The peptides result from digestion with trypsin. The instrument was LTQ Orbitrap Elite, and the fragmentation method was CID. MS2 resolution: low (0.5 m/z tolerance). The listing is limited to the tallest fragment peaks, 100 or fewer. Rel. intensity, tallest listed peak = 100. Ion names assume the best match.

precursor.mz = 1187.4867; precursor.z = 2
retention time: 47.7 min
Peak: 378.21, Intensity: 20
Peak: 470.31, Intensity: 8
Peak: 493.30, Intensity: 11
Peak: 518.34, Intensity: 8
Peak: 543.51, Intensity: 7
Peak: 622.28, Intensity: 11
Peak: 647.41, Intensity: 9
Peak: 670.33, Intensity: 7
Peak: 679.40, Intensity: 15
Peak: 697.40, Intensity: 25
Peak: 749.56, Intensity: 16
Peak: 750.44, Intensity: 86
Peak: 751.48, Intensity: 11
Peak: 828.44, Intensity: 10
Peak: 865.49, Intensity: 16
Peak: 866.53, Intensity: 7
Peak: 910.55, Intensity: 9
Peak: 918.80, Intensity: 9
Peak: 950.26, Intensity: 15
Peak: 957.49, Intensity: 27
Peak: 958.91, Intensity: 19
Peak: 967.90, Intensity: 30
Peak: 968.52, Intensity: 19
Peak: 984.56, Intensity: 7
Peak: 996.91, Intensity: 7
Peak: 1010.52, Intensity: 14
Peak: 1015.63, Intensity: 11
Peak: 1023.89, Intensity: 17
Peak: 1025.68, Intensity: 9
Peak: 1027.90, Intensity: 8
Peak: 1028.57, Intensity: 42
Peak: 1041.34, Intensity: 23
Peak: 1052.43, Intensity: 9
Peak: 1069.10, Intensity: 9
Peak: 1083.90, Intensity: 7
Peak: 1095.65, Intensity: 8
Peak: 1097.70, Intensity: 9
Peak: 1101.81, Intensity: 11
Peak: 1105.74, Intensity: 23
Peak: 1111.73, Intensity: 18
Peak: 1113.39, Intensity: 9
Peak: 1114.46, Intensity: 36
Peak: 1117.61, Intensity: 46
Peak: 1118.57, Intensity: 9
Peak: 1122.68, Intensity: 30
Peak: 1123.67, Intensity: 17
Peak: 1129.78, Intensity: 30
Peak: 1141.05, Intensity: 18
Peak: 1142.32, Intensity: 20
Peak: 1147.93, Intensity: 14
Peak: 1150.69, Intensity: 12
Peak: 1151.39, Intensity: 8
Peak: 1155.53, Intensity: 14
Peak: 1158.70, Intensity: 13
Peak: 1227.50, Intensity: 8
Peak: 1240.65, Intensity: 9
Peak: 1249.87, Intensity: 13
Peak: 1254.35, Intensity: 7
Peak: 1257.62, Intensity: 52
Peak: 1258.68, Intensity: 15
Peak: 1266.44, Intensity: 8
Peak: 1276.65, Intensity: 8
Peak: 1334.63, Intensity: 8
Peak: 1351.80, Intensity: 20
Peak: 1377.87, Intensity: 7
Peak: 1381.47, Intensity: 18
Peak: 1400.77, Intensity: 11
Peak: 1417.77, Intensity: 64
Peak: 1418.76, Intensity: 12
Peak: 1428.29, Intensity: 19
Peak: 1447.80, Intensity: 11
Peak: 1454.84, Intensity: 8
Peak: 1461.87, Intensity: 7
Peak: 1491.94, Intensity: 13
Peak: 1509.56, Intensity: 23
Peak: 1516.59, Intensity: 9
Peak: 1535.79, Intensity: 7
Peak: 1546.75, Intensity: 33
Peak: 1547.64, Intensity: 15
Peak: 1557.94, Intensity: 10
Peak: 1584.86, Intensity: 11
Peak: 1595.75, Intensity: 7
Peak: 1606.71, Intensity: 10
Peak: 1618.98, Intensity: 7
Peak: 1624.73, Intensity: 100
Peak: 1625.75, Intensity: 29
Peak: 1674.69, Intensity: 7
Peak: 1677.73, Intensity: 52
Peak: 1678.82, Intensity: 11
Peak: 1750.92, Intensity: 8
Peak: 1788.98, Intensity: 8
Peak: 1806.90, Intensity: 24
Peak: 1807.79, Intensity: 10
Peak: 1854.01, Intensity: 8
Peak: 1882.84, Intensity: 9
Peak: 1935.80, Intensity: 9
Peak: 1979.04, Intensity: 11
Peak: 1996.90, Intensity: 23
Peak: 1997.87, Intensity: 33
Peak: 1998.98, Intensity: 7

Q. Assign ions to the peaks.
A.
y3 +AC[Carbamidomethyl]K: 378.21
y4 +D: 493.30
y7 +GSI: 750.44
y8 +D: 865.49
y9 +Y: 1028.57
y10 +T: 1129.78
y12 +AG: 1257.62
y13 +C[Carbamidomethyl]: 1417.77
y14 +E: 1546.75
y15 +M: 1677.73
y16 +E: 1806.90
y17^2 +K: 967.90
b5: 697.40
b6 +M: 828.44
b7 +E: 957.49
b8 +C[Carbamidomethyl]: 1117.61
b12: 1509.56
b13 +D: 1624.73
b17: 1996.90
y9-H2O: 1010.52
y12-NH3: 1240.65
b5-H2O: 679.40
b10-H2O: 1227.50
b13-H2O: 1606.71
y7 M+1: 751.48
y8 M+1: 866.53
b8 M+1: 1118.57
y12 M+1: 1258.68
y13 M+1: 1418.76
y14 M+1: 1547.64
b13 M+1: 1625.75
y15 M+1: 1678.82
y16 M+1: 1807.79
b17 M+1: 1997.87

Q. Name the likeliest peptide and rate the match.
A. FYEKEMEC[Carbamidomethyl]AGTYDGSIDAC[Carbamidomethyl]K
Reliability: very strong, 99%

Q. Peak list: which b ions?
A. b5, b6, b7, b8, b12, b13 and b17.

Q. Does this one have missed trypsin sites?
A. Yes, 1; the enzyme did not cut after K4.

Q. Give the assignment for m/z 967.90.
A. The m/z 967.90 peak is y17^2, meaning the last 17 residues (KEMECAGTYDGSIDACK), charge 2+.

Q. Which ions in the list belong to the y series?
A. y3, y4, y7, y8, y9, y10, y12, y13, y14, y15, y16 and y17.